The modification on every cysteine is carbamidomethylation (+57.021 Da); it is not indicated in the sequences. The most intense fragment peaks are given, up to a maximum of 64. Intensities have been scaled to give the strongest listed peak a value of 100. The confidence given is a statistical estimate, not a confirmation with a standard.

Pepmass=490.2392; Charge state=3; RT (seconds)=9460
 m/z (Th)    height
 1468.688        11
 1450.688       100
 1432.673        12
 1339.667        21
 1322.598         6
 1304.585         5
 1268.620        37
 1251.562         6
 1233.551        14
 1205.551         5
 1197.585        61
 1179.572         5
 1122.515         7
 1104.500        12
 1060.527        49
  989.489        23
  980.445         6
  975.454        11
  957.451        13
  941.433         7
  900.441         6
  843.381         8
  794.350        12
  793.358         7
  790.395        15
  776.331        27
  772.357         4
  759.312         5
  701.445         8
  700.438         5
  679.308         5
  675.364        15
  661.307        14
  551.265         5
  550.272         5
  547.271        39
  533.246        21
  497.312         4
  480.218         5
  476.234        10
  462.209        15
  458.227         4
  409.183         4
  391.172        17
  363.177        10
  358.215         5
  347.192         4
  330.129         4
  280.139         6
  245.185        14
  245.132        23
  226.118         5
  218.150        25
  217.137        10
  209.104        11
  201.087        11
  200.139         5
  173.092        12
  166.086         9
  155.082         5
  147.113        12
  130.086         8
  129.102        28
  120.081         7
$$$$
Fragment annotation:
129.102	y1-H2O
130.086	y1-NH3
147.113	y1
173.092	a2
200.139	y2-H2O
201.087	b2
209.104	int. AH
218.150	y2
280.139	int. AAH
330.129	int. AEE
347.192	y3
391.172	b4-H2O
409.183	b4
458.227	y4-H2O
462.209	b5-H2O
476.234	y4
480.218	b5
533.246	b6-H2O
547.271	y5
551.265	b6
661.307	b7-H2O
675.364	y6
679.308	b7
776.331	b8-H2O
790.395	y7
794.350	b8
900.441	y8-H2O
975.454	b10-H2O
989.489	y9
1060.527	y10
1104.500	b11-H2O
1122.515	b11
1179.572	y11-H2O
1197.585	y11
1233.551	b12-H2O
1251.562	b12
1268.620	y12
1304.585	b13-H2O
1322.598	b13
1339.667	y13
Plausible peptides: {"EAAHAAQDKAEEAK": "almost certain, 99%"}
Explained intensity: 67%
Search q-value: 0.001
Protein match: Late embryogenesis abundant protein (APY09_02980, A0A0V8RZ52)
Organism: Schaalia odontolytica
Observed mass: 1467.696 Da

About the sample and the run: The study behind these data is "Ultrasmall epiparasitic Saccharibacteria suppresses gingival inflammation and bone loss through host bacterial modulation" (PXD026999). This one is from Schaalia odontolytica. Digested with trypsin. Measurements were performed with Orbitrap Fusion as the instrument.